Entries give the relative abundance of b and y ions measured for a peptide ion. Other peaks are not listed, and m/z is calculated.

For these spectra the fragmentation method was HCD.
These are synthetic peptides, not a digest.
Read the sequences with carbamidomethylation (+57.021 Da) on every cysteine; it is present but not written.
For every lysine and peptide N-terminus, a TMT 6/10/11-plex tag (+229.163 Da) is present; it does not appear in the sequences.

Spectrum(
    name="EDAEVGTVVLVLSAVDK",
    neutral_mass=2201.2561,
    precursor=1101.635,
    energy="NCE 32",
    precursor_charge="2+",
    x=[359.213, 376.276, 474.240, 491.303, 545.277, 590.371, 661.408, 674.319, 748.440, 773.388, 830.409, 861.524, 931.457, 960.593, 1030.525, 1073.677, 1129.594, 1172.745, 1242.678, 1271.814, 1341.746, 1372.861, 1429.883, 1454.830, 1528.951, 1541.862, 1657.994, 1711.968, 1729.031, 1826.995, 1844.058],
    rel_int=[16, 100, 55, 30, 19, 19, 20, 73, 39, 48, 19, 41, 33, 28, 39, 29, 47, 25, 35, 11, 27, 7, 26, 12, 10, 3, 4, 3, 6, 8, 2],
    annotation=["b1", "y1", "b2", "y2", "b3", "y3", "y4", "b4", "y5", "b5", "b6", "y6", "b7", "y7", "b8", "y8", "b9", "y9", "b10", "y10", "b11", "y11", "y12", "b12", "y13", "b13", "y14", "b15", "y15", "b16", "y16"]
)

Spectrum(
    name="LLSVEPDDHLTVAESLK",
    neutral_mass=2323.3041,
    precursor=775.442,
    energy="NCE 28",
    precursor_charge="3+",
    x=[343.254, 376.276, 456.338, 489.360, 543.370, 576.392, 613.869, 618.327, 642.439, 671.382, 674.869, 705.434, 725.393, 771.481, 774.927, 776.472, 777.422, 810.446, 874.967, 875.540, 918.483, 934.994, 975.025, 976.588, 983.561, 1089.672, 1098.588, 1235.647],
    rel_int=[8, 30, 6, 18, 4, 30, 9, 100, 3, 15, 89, 38, 88, 27, 87, 82, 29, 43, 32, 34, 12, 4, 7, 82, 15, 11, 22, 3],
    annotation=["b1", "y1", "b2", "y2", "b3", "y3", "y9++", "b9++", "b4", "y10++", "b10++", "y4", "b11++", "b5", "b12++", "y5", "y12++", "b13++", "b14++", "y6", "b15++", "y15++", "b16++", "y7", "b7", "y8", "b8", "b9"]
)

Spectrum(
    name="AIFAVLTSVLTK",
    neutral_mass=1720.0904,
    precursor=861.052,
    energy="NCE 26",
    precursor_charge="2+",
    x=[301.207, 376.276, 414.291, 477.323, 561.360, 590.407, 632.397, 689.476, 731.465, 776.508, 844.549, 877.556, 945.597, 990.640, 1032.629, 1089.708, 1131.698, 1160.745, 1244.782, 1307.814, 1345.829, 1420.898],
    rel_int=[42, 53, 71, 56, 55, 70, 61, 54, 100, 53, 68, 77, 55, 86, 14, 43, 27, 35, 31, 60, 14, 19],
    annotation=["b1", "y1", "b2", "y2", "b3", "y3", "b4", "y4", "b5", "y5", "b6", "y6", "b7", "y7", "b8", "y8", "b9", "y9", "b10", "y10", "b11", "y11"]
)

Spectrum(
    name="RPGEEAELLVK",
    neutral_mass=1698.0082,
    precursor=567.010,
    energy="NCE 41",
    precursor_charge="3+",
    x=[193.639, 270.676, 335.198, 376.276, 386.271, 399.719, 435.238, 475.344, 499.759, 556.301, 588.428, 612.843, 662.377, 669.388, 701.512, 798.431, 830.555, 869.468, 901.592, 998.510, 1111.594, 1224.679, 1313.751, 1323.747],
    rel_int=[3, 2, 11, 71, 11, 27, 15, 81, 100, 42, 45, 18, 3, 4, 15, 7, 5, 5, 4, 28, 11, 6, 1, 2],
    annotation=["b1++", "b3++", "b4++", "y1", "b1", "b5++", "b6++", "y2", "b7++", "b8++", "y3", "b9++", "b10++", "b4", "y4", "b5", "y5", "b6", "y6", "b7", "b8", "b9", "y10", "b10"]
)

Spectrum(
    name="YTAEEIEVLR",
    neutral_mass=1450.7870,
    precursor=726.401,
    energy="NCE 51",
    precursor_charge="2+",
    x=[175.119, 288.203, 387.271, 393.234, 494.281, 516.314, 565.318, 629.398, 694.361, 758.441, 823.404, 936.488, 958.520],
    rel_int=[100, 12, 15, 43, 41, 3, 40, 6, 70, 2, 60, 4, 2],
    annotation=["y1", "y2", "y3", "b1", "b2", "y4", "b3", "y5", "b4", "y6", "b5", "b6", "y8"]
)

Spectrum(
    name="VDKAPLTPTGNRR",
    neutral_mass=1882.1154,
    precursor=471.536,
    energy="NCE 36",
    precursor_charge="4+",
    x=[166.114, 175.119, 251.646, 302.170, 329.239, 331.220, 350.696, 401.220, 401.265, 436.784, 444.266, 445.263, 480.626, 502.284, 506.288, 518.969, 541.852, 570.342, 592.376, 603.332, 700.385, 777.949, 801.433, 914.517],
    rel_int=[1, 29, 4, 2, 4, 2, 26, 3, 23, 100, 13, 3, 10, 5, 8, 5, 45, 13, 14, 6, 19, 2, 4, 2],
    annotation=["y2++", "y1", "y4++", "y5++", "b1", "y2", "y6++", "y7++", "b3++", "b4++", "b2", "y3", "y11+++", "y4", "y9++", "y12+++", "b6++", "b12+++", "b7++", "y5", "y6", "y12++", "y7", "y8"]
)

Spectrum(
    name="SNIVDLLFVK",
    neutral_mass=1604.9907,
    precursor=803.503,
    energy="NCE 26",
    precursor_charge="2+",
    x=[317.202, 376.276, 431.245, 475.344, 544.329, 622.413, 643.398, 735.497, 758.425, 848.581, 871.509, 963.608, 984.593, 1062.676, 1131.661, 1175.760, 1230.729, 1289.803],
    rel_int=[13, 61, 11, 29, 36, 46, 28, 23, 100, 86, 31, 34, 43, 28, 29, 6, 35, 9],
    annotation=["b1", "y1", "b2", "y2", "b3", "y3", "b4", "y4", "b5", "y5", "b6", "y6", "b7", "y7", "b8", "y8", "b9", "y9"]
)

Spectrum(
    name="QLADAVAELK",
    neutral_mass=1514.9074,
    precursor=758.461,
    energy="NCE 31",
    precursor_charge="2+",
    x=[358.229, 376.276, 471.313, 489.360, 542.350, 618.402, 657.377, 689.440, 728.414, 788.508, 827.482, 859.545, 898.520, 974.572, 1027.562, 1045.609, 1140.646, 1158.693],
    rel_int=[59, 50, 47, 44, 36, 30, 97, 53, 36, 28, 46, 100, 23, 33, 38, 43, 19, 53],
    annotation=["b1", "y1", "b2", "y2", "b3", "y3", "b4", "y4", "b5", "y5", "b6", "y6", "b7", "y7", "b8", "y8", "b9", "y9"]
)

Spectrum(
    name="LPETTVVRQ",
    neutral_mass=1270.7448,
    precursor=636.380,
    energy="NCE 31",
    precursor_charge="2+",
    x=[147.076, 343.254, 563.345, 569.350, 602.362, 670.397, 703.410, 771.445, 832.452, 870.513, 929.505, 969.582],
    rel_int=[8, 63, 18, 5, 3, 4, 11, 10, 4, 12, 100, 8],
    annotation=["y1", "b1", "b8++", "b3", "y5", "b4", "y6", "b5", "y7", "b6", "y8", "b7"]
)